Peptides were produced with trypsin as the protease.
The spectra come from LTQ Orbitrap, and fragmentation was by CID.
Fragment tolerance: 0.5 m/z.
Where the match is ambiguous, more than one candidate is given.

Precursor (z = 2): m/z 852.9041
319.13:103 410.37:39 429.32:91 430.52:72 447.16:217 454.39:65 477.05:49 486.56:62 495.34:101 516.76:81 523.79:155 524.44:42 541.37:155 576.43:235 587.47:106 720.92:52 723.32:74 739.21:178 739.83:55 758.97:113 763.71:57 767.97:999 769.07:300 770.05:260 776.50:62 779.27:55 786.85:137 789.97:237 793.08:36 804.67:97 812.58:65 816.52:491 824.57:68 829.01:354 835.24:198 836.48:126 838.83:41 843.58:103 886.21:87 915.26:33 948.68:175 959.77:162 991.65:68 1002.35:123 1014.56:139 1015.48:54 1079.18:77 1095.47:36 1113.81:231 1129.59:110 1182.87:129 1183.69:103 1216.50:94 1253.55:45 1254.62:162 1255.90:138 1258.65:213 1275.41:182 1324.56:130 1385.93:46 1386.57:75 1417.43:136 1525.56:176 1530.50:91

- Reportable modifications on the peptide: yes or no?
  Yes. Modification list: oxidation on M8.

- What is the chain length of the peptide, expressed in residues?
  16 residues in total.

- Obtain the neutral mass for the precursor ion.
  1703.794 Da. Working: subtract the proton mass 1.00728 from the m/z, then multiply by 2.

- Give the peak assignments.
  y3 +SGR = 319.13, y4 +Q = 447.16, y5 +E = 576.43, y8 +QED = 948.68, y9 +M(ox) = 1095.47, y11 +AS = 1253.55, y12 +A = 1324.56, y14++ +PL = 767.97, y15++ +L = 824.57, b10 = 1014.56, b11 +D = 1129.59, b12 +E = 1258.65, b13 +Q = 1386.57, y4-H2O = 429.32, a6 = 495.34, b10 isotope = 1015.48

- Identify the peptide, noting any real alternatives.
  GLPLAASM(ox)QEDEQSGR [confident]

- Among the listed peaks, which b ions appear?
  b10, b11, b12 and b13.